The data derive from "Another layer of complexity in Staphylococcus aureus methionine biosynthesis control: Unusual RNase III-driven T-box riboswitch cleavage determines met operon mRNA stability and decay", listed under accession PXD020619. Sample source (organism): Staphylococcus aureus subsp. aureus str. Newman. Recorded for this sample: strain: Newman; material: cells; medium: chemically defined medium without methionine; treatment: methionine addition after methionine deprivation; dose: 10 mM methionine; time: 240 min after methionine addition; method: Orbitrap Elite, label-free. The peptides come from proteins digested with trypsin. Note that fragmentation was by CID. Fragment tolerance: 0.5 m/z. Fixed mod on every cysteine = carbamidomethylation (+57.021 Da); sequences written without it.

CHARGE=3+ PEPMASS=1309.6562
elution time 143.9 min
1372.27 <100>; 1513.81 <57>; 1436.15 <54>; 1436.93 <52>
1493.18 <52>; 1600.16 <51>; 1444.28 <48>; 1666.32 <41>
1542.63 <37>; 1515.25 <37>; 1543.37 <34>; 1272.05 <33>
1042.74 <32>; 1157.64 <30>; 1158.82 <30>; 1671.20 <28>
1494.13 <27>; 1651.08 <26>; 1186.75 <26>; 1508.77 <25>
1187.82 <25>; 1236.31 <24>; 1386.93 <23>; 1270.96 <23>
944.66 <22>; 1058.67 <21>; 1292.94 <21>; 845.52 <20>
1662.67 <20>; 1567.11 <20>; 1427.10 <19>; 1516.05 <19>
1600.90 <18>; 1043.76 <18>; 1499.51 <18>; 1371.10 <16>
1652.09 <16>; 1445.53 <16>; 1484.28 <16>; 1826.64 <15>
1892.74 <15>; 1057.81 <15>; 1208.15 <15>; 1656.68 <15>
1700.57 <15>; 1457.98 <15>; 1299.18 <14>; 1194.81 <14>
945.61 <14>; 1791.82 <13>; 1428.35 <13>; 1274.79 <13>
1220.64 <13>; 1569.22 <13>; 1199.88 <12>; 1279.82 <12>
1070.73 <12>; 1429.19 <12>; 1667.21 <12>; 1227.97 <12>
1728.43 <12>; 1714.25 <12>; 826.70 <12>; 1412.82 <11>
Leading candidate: KIDEIMDVLESNANSEVFELHGSVIDEPVEIQSIK (90%)
Calculated mass: 3925.9507 Da; Error: -1.0 ppm; Cleavages seen: 9 of 34; Protein: DNA-directed RNA polymerase subunit beta (rpoB, A6QEJ4); Stretches of unproven order: K1-D7, V8-L9, S11-L20, V24-I25, E27-K35
Peak identities:
1513.81 → y14
1436.15 → y26^2
1042.74 → y9
1157.64 → y10
1651.08 → y15
1186.75 → b10
1187.82 → b10 M+1
1236.31 → b22^2
944.66 → b8 or b17^2
845.52 → b7
1043.76 → y9 M+1
1652.09 → y15 M+1
1057.81 → b9
1279.82 → b23^2